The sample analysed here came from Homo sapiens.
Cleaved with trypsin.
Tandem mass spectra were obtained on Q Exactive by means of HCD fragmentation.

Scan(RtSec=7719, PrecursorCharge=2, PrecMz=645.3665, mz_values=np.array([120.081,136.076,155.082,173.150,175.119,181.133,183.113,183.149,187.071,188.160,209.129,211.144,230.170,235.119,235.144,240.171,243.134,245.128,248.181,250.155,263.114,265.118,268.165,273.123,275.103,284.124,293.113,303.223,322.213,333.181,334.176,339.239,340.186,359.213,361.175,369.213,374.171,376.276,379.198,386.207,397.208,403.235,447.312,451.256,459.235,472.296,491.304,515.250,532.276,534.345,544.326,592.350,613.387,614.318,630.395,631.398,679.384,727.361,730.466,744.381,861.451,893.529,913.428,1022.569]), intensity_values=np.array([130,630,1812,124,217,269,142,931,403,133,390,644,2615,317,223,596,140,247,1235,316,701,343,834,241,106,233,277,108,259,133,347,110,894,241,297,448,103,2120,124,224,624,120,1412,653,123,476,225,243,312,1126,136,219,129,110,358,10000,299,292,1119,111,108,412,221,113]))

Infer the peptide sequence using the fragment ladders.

The neutral mass of the precursor (m/z 645.3665, 2+) is 1288.718 Da.

For the y series, read from the C-terminus and start from water plus a proton (19.018):
y1 376.276: +357.258 = K(+229.16)
y2 447.312: +71.036 = A
y3 534.345: +87.033 = S
y4 631.398: +97.053 = P
y5 730.466: +99.068 = V
y6 893.529: +163.063 = Y
y7 1022.569: +129.040 = E
Interval from the last y ion to the full peptide (MH+): 267.16 = a gap, left open

Stepping through the b ions from the N-terminus, beginning from a proton (1.007):
b2 155.082: +154.075 = possibly G + P
b3 268.165: +113.083 = L/I
b4 397.208: +129.043 = E

The steps fix [154.075]LEYVPSAK[+229.1629], where a mass stands for residues that they leave open. I and L are not distinguished.

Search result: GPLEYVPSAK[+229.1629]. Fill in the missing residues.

154.075 = GP (calculated 154.074)
Peptide mass: 1288.723 Da (calculated).

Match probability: 99%
Identified fragments:
ion	m/z
y4	631.40
intact tag	230.17
y1	376.28
b2	155.08
y2	447.31
y3	534.35
y5	730.47
internal PL-CO	183.15
internal PLE	340.19
b3	268.17
internal PL	211.14
imm(Y)	136.08
b4	397.21
a3	240.17
a4	369.21
y6	893.53
internal EY-CO	265.12
b3-H2O	250.16
internal EY	293.11
internal LE	243.13
y4-H2O	613.39
b4-H2O	379.20
y7	1022.57
internal EY-H2O	275.10